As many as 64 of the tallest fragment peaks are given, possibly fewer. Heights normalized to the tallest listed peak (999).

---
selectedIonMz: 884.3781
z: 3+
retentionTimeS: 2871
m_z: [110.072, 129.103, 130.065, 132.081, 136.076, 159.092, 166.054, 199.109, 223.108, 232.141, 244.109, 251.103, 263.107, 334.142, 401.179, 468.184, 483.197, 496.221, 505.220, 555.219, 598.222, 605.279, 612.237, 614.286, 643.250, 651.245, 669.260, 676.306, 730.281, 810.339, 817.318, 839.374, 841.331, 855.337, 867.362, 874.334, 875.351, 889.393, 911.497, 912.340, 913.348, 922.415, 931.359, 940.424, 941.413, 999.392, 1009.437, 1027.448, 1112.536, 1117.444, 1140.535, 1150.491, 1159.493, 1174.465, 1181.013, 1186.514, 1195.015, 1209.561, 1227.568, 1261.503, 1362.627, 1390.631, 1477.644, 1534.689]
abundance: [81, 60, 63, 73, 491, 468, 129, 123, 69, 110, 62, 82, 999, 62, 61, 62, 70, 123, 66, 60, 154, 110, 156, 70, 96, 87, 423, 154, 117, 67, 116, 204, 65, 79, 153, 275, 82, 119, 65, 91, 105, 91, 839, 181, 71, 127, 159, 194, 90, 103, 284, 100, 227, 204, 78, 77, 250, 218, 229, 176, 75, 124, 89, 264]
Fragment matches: y1 +M(ox) (166.054), y2 +P (263.107), y3 +A (334.142), y6 +GHD (643.250), y7 +S (730.281), y8 +S (817.318), y9 +G (874.334), y10 +G (931.359), y11 +W (1117.444), y12 +G (1174.465), y13 +S (1261.503), b3 +ERD (401.179), b5 +QF (676.306), b6 +Y (839.374), b7 +T (940.424), b8 +S (1027.448), b9 +L (1140.535), b10 +S (1227.568), b10^2 (614.286), b11 +Y (1390.631), b12 +S (1477.644), b13 +G (1534.689), b15^2 +WG (889.393), b21^2 (1159.493), b22^2 +A (1195.015), y2-CH4SO (199.109), y9-CH4SO (810.339), y10-CH4SO (867.362), y10-H2O (913.348), b7-H2O (922.415), b8-H2O (1009.437), b8-H2O^2 (505.220), b10-H2O (1209.561), b10-H2O^2 (605.279), b21-H2O^2 (1150.491), b22-NH3^2 (1186.514), a9 (1112.536), a11 (1362.627), int. SY-CO (223.108), int. GW (244.109), int. SY (251.103), imm H (110.072), imm Y (136.076), imm W (159.092)
Likeliest peptide: ERDQFYTSLSYSGWGGSSGHDAPM(ox) (firm)
Mass error: +3.6 ppm | Bond coverage: 18 of 23 | Observed mass: 2650.112 Da

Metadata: The sample material stems from Homo sapiens. Fragmentation type: HCD.